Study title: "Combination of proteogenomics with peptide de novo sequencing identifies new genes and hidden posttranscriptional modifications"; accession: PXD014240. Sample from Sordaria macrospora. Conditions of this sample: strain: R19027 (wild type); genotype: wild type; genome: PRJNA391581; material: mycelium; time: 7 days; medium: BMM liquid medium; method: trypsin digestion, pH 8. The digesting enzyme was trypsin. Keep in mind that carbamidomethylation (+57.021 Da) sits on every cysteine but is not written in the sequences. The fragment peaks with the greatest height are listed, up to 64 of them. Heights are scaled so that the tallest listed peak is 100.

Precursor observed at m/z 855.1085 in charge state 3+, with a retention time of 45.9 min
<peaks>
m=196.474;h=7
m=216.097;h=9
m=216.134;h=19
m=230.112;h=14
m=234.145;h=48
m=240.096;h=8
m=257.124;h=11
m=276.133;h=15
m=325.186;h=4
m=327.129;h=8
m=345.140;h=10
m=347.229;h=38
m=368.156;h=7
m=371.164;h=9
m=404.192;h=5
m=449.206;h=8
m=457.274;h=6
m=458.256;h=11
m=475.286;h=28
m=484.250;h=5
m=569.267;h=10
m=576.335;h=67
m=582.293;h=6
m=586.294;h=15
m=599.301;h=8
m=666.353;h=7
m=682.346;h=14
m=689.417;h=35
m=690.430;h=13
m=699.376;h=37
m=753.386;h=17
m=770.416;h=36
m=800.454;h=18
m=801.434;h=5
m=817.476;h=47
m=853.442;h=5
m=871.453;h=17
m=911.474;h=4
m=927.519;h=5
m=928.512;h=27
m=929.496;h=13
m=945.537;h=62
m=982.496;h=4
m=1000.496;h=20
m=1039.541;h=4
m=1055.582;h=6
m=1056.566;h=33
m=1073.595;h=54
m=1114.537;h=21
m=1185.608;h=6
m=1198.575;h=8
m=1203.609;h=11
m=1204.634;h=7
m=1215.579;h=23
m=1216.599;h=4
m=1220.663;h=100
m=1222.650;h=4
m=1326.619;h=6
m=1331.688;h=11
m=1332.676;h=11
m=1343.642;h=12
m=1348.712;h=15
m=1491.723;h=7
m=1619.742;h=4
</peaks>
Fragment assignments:
y2: 234.15
y3: 347.23
y4: 475.29
y5: 576.34
y6: 689.42
y7: 817.48
y8: 945.54
y9: 1073.60
y10: 1220.66
y11: 1348.71
b2: 216.13
b5: 586.29
b6: 699.38
b7: 770.42
b8: 871.45
b9: 1000.50
b10: 1114.54
b11: 1215.58
b12: 1343.64
y4-H2O: 457.27
y4-NH3: 458.26
y7-NH3: 800.45
y8-H2O: 927.52
y8-NH3: 928.51
y9-H2O: 1055.58
y9-NH3: 1056.57
y11-NH3: 1331.69
y11-NH3++: 666.35
b5-NH3: 569.27
b6-NH3: 682.35
b7-NH3: 753.39
b8-H2O: 853.44
b9-H2O: 982.50
b11-NH3: 1198.58
b11-H2O++: 599.30
b12-NH3: 1326.62
int NT: 216.10
int TQ: 230.11
int QQ: 257.12
int QF: 276.13
int TEN-H2O: 327.13
int TEN: 345.14
int NQQ: 371.16
int QFQ: 404.19
int NQQL: 484.25
Call: SKNQQLATENTQFQQQLTQLSK
Posterior probability: 99%
Modified residues: none; Calculated mass: 2562.3038 Da; Cleavages seen: 17 of 21; Source protein: Myosin type II heavy chain (SMACR_01243, A0A8S8ZIF4); Observed mass: 2562.304 Da